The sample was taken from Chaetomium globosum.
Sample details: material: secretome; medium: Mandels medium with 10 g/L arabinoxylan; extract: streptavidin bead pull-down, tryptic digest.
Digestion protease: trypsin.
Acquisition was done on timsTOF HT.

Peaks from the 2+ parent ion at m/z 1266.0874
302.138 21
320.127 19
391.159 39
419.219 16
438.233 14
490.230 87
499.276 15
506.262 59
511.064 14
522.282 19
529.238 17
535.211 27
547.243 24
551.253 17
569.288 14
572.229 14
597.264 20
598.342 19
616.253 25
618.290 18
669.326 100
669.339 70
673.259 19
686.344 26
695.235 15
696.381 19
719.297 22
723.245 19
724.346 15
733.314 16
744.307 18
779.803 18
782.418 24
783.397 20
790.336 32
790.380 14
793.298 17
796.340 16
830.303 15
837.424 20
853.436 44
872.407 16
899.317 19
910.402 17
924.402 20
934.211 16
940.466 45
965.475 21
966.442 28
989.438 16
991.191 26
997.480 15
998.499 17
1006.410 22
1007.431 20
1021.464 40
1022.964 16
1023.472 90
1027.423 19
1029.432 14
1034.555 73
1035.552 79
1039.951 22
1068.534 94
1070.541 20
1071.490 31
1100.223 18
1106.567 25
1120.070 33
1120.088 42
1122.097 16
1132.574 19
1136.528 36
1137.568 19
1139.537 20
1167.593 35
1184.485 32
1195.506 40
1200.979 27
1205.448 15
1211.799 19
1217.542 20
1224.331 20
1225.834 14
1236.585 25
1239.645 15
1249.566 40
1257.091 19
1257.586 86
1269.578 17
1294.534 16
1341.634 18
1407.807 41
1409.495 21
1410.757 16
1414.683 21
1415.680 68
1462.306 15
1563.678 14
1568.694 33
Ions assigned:
y4+ 419.219
y5+ +S 506.262
y6+ +Y 669.326
y7+ +L 782.418
y8+ +A 853.436
y9+ +S 940.466
y10+ +Q 1068.534
y11+ +V 1167.593
y21++ 1021.464
b3+ +DFG 320.127
b4+ +A 391.159
b5+ +V 490.230
b6+ +G 547.243
b8+ +DG 719.297
b9+ +A 790.336
b11+ +TD 1006.410
b6-H2O+ 529.238
p-H2O++ 1257.091
p-NH3++ 1257.586
Top candidate: DFGAVGDGATDDTAAVQSALYSSQGK, probability 99%
Modified residues: none
Monoisotopic mass: 2530.1460 Da
Error: +5.6 ppm
Protein match: Rhamnogalacturonase A/B/Epimerase-like pectate lyase domain-containing protein (CHGG_00769, Q2HG85)
Species: Chaetomium globosum
Observed mass: 2530.160 Da
Order not shown by the fragments: D1-G3, D7-G8, T10-D11, D12-A15, S23-K26